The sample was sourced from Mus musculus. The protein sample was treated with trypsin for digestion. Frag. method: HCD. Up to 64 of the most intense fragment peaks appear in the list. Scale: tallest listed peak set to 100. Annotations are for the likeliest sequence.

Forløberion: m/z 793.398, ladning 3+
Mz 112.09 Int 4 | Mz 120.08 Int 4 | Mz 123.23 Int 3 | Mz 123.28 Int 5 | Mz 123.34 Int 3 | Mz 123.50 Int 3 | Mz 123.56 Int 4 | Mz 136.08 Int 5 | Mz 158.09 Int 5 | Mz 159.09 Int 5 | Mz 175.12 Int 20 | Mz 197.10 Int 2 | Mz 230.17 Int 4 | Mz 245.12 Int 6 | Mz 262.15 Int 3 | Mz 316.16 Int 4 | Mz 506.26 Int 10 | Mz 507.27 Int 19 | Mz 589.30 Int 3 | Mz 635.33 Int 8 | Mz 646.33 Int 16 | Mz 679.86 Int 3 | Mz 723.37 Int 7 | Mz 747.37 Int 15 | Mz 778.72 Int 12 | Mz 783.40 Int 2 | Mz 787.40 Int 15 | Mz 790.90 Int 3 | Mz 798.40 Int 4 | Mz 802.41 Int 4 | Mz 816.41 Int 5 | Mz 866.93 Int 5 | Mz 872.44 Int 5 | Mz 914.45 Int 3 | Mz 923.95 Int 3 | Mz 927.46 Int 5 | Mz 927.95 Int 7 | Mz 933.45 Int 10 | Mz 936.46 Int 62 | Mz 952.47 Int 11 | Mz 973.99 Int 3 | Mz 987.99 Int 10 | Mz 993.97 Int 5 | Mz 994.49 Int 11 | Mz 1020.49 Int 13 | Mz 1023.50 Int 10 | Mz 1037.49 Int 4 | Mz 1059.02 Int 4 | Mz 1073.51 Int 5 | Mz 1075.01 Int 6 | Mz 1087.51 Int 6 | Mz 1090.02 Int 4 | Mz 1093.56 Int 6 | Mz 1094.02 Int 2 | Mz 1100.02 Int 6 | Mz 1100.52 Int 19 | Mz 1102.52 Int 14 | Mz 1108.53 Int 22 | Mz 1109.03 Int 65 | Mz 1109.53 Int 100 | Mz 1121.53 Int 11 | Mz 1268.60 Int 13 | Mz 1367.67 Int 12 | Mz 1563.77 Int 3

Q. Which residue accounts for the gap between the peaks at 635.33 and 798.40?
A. For a gap of 163.07, the match is tyrosine (Y), with residue mass 163.06.

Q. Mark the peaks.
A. 175.12: y1, 262.15: y2, 589.30: y7, 646.33: y8, 747.37: y9, 933.45: y10, 1020.49: y11, 1121.53: y12, 1268.60: y13, 1367.67: y14, 790.90: y16++, 872.44: y17++, 936.46: y18++, 993.97: y19++, 507.27: b2, 635.33: b3, 798.40: b4, 506.26: b6++, 679.86: b9++, 723.37: b10++, 816.41: b11++, 866.93: b12++, 923.95: b14++, 952.47: b15++, 987.99: b16++, 1023.50: b17++, 1059.02: b18++, 158.09: y1-NH3, 245.12: y2-NH3, 316.16: y3-NH3, 1563.77: y16-NH3, 927.46: y18-H2O++, 927.95: y18-NH3++, 994.49: b6-NH3, 1093.56: b7-NH3, 1094.02: b19-NH3++, 787.40: p-H2O+++, 112.09: Imm-R-NH3, 120.08: Imm-F, 136.08: Imm-Y, 159.09: Imm-W

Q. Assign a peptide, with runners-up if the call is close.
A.
#1 (+304.21)-SDQYGRVFTSWTGGGAAASR: 0.99

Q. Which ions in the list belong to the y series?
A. y1, y2, y7, y8, y9, y10, y11, y12, y13, y14, y16, y17, y18 and y19.